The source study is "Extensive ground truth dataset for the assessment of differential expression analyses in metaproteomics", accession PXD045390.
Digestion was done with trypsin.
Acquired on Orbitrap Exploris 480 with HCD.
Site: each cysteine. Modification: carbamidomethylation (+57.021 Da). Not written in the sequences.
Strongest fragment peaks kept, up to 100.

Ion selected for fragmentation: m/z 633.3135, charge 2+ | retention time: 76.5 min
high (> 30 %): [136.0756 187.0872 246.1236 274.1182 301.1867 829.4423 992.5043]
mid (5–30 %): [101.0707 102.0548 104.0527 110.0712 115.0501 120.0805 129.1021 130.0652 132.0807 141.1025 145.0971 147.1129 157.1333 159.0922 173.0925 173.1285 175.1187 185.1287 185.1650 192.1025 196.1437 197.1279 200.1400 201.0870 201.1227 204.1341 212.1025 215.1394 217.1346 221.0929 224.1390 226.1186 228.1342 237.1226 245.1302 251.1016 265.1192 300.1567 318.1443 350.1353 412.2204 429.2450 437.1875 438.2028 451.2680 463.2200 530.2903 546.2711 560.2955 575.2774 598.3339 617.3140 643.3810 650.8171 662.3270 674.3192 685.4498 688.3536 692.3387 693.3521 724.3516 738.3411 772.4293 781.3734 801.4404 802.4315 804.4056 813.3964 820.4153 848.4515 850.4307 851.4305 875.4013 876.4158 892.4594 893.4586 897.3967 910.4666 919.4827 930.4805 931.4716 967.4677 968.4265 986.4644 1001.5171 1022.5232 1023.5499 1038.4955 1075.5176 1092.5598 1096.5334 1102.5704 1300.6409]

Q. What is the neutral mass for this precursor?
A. Take the m/z, subtract 1.00728, multiply what remains by 2, and you get 1264.612 Da.

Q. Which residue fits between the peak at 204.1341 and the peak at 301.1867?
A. The spacing comes out at 97.0526. That corresponds to proline (P), residue mass 97.0528.

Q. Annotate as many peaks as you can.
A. {"y1": 147.1129, "y2": 204.1341, "y3": 301.1867, "y4": 429.2450, "y5": 530.2903, "y6": 643.3810, "y8": 829.4423, "y9": 992.5043, "b2": 274.1182, "y1-H2O": 129.1021, "y4-NH3": 412.2204, "a2": 246.1236, "internal-GEL": 300.1567, "internal-YGE": 350.1353, "internal-YGEL": 463.2200, "immonium Q": 101.0707, "immonium E": 102.0548, "immonium Y": 136.0756, "immonium W": 159.0922}

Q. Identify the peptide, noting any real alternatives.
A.
1) SWYGELTQPGK (99%)
Probable second peptide in the scan: YTAELAANWAR (2+), giving y1 175.1187, b2 265.1192, y5 617.3140, y6 688.3536, y7 801.4404, y8 930.4805, y9 1001.5171, y10 1102.5704